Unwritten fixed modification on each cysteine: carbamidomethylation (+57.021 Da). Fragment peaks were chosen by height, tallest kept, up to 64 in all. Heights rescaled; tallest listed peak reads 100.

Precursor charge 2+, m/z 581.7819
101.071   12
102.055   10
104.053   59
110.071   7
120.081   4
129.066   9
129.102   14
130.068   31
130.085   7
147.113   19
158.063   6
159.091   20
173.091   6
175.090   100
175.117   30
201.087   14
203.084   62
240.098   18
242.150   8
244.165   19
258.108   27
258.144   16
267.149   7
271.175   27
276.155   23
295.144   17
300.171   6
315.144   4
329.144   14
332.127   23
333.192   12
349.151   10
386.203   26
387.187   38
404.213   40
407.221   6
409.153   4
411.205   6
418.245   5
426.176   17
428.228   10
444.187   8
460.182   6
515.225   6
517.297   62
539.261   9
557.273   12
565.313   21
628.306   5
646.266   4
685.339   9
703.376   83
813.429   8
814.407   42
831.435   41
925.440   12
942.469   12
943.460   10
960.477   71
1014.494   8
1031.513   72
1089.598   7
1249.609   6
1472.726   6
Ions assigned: {"a2": 175.090, "y5": 703.376, "y8": 1031.513, "y7": 960.477, "y4": 517.297, "b2": 203.084, "imm M": 104.053, "y6-NH3": 814.407, "y6": 831.435, "y3": 404.213, "y3-NH3": 387.187, "internal EQ": 258.108, "y3-H2O": 386.203, "y2": 276.155, "b3": 332.127, "imm W": 159.091, "y1": 147.113, "internal EQ-H2O": 240.098, "internal EQW-H2O": 426.176, "y2-H2O": 258.144, "y1-H2O": 129.102, "internal AE": 201.087, "internal AEQ": 329.144, "imm Q": 101.071, "internal EQWL": 557.273, "y7-H2O": 942.469, "internal QWL": 428.228, "imm E": 102.055, "internal EQW": 444.187, "y6-H2O": 813.429, "y8-NH3": 1014.494, "internal LQ": 242.150, "y1-NH3": 130.085, "internal AE-CO": 173.091, "b4": 460.182, "internal AEQW": 515.225, "internal WL": 300.171, "internal QW": 315.144, "b5": 646.266}
Leading candidate: MAEQWLQEK
Est. probability: 99%
Mods: none; Elemental formula: C51H79N13O16S; Monoisotopic mass: 1161.5488 Da; Backbone bonds with an ion: 8 of 8; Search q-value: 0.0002

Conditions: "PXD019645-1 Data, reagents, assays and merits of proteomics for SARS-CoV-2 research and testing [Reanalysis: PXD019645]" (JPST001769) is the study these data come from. Protein digestion was performed with trypsin. Acquired on Orbitrap Fusion Lumos.